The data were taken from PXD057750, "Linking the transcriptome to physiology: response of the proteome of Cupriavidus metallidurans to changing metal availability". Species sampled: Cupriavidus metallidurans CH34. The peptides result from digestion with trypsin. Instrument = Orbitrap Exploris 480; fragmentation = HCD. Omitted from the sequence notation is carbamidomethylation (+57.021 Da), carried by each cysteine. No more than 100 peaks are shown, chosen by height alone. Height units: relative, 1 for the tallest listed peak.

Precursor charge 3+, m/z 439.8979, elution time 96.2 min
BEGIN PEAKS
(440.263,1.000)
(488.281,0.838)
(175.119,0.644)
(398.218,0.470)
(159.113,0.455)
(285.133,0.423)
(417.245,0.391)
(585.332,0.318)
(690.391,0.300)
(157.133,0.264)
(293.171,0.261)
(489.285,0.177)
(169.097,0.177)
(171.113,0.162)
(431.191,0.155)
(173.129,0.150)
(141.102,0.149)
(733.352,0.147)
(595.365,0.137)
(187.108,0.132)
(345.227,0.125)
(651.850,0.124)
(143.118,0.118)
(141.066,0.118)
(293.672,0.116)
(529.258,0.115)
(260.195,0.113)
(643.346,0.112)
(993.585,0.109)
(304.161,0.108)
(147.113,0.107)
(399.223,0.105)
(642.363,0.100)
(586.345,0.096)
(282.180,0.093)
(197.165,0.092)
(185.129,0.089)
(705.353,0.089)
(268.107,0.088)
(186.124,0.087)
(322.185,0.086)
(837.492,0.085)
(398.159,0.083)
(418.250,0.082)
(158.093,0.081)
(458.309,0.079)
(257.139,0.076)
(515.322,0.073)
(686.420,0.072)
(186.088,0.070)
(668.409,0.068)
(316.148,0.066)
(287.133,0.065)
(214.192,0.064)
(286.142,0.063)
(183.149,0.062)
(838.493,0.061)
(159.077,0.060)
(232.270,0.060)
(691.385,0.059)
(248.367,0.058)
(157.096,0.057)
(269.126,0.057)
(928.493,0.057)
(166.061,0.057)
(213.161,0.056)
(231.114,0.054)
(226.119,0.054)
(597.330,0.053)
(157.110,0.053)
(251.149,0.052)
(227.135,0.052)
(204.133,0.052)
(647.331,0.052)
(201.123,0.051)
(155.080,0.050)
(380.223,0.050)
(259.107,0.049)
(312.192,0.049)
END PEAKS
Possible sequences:
#1 FHLMFGPAIER [firm]
Theoretical neutral mass: 1316.6700 Da
Error: +1.4 ppm
Share of listed intensity explained: 49%
Cleavages seen: 8 of 10
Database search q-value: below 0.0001
Protein's organism: Cupriavidus metallidurans
Observed mass: 1316.672 Da
Order not fixed by the main ion series: F1-H2, F5-G6
Peak assignments:
PA-CO internal	141.10
GP internal	155.08
y1-H2O	157.11
AI-CO internal	157.13
y1-NH3	158.09
PA internal	169.10
y1	175.12
AI internal	185.13
GPA internal	226.12
HL internal	251.15
a2	257.14
PAI internal	282.18
b2	285.13
y2-NH3	287.13
y5++	293.17
y5++ isotope	293.67
y2	304.16
b3	398.22
b3 isotope	399.22
y3	417.25
y3 isotope	418.25
y4	488.28
y4 isotope	489.29
b4	529.26
y5	585.33
a6	705.35
b6	733.35